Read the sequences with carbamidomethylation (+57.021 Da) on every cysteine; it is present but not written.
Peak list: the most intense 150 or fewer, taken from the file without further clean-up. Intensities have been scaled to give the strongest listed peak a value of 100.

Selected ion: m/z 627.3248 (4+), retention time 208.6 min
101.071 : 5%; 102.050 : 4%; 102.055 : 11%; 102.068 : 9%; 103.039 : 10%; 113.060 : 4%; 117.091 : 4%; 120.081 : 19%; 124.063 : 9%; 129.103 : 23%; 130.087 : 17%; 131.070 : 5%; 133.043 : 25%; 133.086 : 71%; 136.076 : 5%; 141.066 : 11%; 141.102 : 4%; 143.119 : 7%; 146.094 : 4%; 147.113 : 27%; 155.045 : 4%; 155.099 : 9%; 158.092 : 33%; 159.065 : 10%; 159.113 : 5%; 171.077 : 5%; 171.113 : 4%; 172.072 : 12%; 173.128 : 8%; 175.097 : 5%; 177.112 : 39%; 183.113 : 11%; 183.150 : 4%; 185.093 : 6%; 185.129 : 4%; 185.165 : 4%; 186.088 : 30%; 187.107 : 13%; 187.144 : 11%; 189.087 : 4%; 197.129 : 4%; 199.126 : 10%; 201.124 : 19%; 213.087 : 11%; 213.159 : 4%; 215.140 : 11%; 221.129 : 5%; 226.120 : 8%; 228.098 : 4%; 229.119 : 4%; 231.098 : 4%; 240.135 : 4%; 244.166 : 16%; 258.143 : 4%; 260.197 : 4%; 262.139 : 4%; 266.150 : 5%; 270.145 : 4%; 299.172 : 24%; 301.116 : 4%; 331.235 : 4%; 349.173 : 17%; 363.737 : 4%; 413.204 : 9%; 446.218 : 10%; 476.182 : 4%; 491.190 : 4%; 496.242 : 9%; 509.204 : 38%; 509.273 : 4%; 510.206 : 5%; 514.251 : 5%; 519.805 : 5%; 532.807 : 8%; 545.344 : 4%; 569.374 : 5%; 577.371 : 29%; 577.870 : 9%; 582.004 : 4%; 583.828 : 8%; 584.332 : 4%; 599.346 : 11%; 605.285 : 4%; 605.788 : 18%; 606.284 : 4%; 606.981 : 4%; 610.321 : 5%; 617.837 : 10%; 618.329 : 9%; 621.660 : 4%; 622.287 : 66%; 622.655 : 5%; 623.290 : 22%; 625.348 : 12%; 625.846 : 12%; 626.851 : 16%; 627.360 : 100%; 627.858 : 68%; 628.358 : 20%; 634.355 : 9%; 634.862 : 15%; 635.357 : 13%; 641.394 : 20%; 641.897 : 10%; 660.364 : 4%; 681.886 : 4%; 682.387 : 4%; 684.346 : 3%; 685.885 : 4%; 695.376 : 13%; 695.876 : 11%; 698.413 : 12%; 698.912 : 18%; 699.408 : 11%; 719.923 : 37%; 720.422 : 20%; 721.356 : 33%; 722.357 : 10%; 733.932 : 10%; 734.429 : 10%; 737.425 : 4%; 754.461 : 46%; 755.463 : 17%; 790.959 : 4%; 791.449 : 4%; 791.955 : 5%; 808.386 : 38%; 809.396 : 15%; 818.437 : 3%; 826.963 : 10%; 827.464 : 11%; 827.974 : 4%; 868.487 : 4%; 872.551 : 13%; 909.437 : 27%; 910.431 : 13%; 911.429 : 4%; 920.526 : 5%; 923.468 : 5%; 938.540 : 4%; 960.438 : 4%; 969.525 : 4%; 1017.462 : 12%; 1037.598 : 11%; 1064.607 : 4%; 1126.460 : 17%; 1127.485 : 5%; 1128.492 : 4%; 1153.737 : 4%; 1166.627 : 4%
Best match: NAIVRSLPSVETLGCTSVICSDK, probability 99%
Chemical formula: C104H180N30O37S2; Calculated mass: 2505.2567 Da; Precursor error: +5.3 ppm; Bonds covered: 14 of 22; Observed mass: 2505.270 Da
Labelled peaks: 622.287 [y5]; 754.461 [b7]; 808.386 [y7]; 509.204 [y4]; 721.356 [y6]; 158.092 [a2]; 186.088 [b2]; 147.113 [y1]; 909.437 [y8]; 133.043 [immonium C(cam)]; 299.172 [b3]; 129.103 [y1-H2O]; 623.290 [y5 isotope]; 130.087 [y1-NH3]; 755.463 [b7 isotope]; 349.173 [y3]; 809.396 [y7 isotope]; 625.846 [b12-H2O(2+) isotope]; 625.348 [b12-H2O(2+)]; 102.055 [immonium E]; 722.357 [y6 isotope]; 446.218 [y8-H2O(2+)]; 413.204 [internal PSVE]; 634.355 [b12(2+)]; 583.828 [b11(2+)]; 510.206 [y4 isotope]; 514.251 [internal PSVET]; 920.526 [b9-H2O]; 584.332 [b11(2+) isotope]; 938.540 [b9]; 682.387 [b13-NH3(2+)]; 737.425 [b7-NH3]; 262.139 [y2]; 491.190 [y4-H2O]; 681.886 [b13-H2O(2+)]; 476.182 [internal ICSD]

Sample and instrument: Sample source (organism): Homo sapiens. Conditions of this sample: material: colorectal tissue, microdissected cells (FFPE); clinical group: adenoma. The protein sample was treated with trypsin for digestion. These are HCD spectra.